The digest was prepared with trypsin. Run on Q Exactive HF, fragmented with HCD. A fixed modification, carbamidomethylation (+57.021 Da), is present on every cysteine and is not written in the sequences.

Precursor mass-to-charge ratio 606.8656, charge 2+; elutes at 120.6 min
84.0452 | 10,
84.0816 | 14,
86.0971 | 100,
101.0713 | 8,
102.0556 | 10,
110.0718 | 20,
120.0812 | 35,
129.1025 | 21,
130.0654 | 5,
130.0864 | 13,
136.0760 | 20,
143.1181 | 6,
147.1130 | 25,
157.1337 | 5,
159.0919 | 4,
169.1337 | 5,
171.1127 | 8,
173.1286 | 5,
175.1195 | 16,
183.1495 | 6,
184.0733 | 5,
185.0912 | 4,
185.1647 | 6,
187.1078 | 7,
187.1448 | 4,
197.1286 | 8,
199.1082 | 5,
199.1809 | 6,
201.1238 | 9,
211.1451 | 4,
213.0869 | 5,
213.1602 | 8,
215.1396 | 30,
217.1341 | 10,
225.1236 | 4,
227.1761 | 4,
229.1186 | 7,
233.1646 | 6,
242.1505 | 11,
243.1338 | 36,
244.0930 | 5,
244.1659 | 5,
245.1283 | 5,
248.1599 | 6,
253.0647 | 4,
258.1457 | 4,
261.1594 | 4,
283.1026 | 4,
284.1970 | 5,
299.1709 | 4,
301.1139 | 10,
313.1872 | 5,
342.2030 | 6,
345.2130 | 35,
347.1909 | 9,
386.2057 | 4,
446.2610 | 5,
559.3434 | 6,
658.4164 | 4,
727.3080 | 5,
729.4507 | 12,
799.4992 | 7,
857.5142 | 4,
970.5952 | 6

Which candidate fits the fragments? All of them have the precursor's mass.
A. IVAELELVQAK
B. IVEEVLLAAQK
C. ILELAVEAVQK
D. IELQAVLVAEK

D
Count the b and y ions that match: 3 for A, 3 for B, 3 for C and 9 for D.

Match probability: 99%
Peak identities:
86.0971 → imm(L/I)
243.1338 → b2
215.1396 → a2
147.1130 → y1
129.1025 → y1-H2O
84.0816 → imm(K-NH3)
130.0864 → y1-NH3
729.4507 → y7
102.0556 → imm(E)
84.0452 → imm(E-H2O)
347.1909 → y3
101.0713 → imm(Q)
559.3434 → y5
970.5952 → y9
284.1970 → internal AVL
446.2610 → y4
313.1872 → internal LQA
258.1457 → y2-H2O
857.5142 → y8
299.1709 → internal QAV
658.4164 → y6
225.1236 → b2-H2O